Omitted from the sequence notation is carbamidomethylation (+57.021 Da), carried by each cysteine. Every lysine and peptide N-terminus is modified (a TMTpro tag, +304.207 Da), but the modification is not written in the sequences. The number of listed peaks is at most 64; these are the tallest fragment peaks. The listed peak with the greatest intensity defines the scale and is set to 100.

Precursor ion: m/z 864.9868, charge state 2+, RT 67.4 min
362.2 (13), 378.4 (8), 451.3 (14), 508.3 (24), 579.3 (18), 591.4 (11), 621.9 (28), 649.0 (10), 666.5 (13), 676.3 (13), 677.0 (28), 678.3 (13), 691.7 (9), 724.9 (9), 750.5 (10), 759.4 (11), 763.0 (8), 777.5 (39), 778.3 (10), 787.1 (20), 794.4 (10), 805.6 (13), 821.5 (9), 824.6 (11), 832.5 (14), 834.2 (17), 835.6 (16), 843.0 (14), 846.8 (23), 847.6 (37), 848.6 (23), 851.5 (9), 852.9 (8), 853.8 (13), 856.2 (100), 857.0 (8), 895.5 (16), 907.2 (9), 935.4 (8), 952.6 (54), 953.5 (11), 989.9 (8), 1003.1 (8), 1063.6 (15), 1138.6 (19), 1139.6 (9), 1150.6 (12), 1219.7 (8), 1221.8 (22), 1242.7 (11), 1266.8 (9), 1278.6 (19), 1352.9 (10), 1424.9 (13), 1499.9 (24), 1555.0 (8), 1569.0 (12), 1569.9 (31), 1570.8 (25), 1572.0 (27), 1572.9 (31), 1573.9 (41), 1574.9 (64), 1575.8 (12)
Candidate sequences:
  GTQSVGTQSAGK 99%
Modified residues: only the fixed ones | Molecular formula: C60[13C]14H127N17[15N]4O25 | Calculated monoisotopic mass: 1727.9663 Da | Precursor error: -4.2 ppm | Matched intensity: 38% | Bond coverage: 11 of 11 | From protein: E3 SUMO-protein ligase RanBP2 (RANBP2, P49792) | Residues: 2881-2892 | Protein's organism: Homo sapiens | Measured neutral mass: 1727.959 Da | Cleavage: one end was not made by the enzyme
Peak identities:
362.2 13 b1
378.4 8 none
451.3 14 y1
508.3 24 y2
579.3 18 y3
591.4 11 b3
621.9 28 none
649.0 10 none
666.5 13 y4
676.3 13 none
677.0 28 none
678.3 13 b4
691.7 9 none
724.9 9 none
750.5 10 none
759.4 11 b5-18
763.0 8 none
777.5 39 b5
778.3 10 b5 13C
787.1 20 none
794.4 10 y5
805.6 13 none
821.5 9 none
824.6 11 none
832.5 14 none
834.2 17 none
835.6 16 none
843.0 14 none
846.8 23 none
847.6 37 none
848.6 23 none
851.5 9 none
852.9 8 none
853.8 13 none
856.2 100 parent-18(2+)
857.0 8 none
895.5 16 y6
907.2 9 none
935.4 8 b7
952.6 54 y7
953.5 11 y7 13C
989.9 8 none
1003.1 8 none
1063.6 15 b8
1138.6 19 y9
1139.6 9 y9 13C
1150.6 12 b9
1219.7 8 none
1221.8 22 none
1242.7 11 none
1266.8 9 y10
1278.6 19 b11
1352.9 10 none
1424.9 13 none
1499.9 24 none
1555.0 8 none
1569.0 12 none
1569.9 31 none
1570.8 25 none
1572.0 27 none
1572.9 31 none
1573.9 41 none
1574.9 64 none
1575.8 12 none

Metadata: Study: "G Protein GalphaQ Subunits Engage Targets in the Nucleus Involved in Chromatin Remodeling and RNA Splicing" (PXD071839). Source species: Homo sapiens. Experimental condition: strain: HEK293A; material: cells; extract: streptavidin pulldown of biotinylated proteins; multiplexed conditions: Galphaq(Q209L)-TurboID, Galphaq(wild type)-TurboID, TurboID-CaaX control. The sample was digested using trypsin. Note that the data were acquired on Orbitrap Fusion with CID fragmentation. Expect fragment mass errors of up to 0.5 m/z.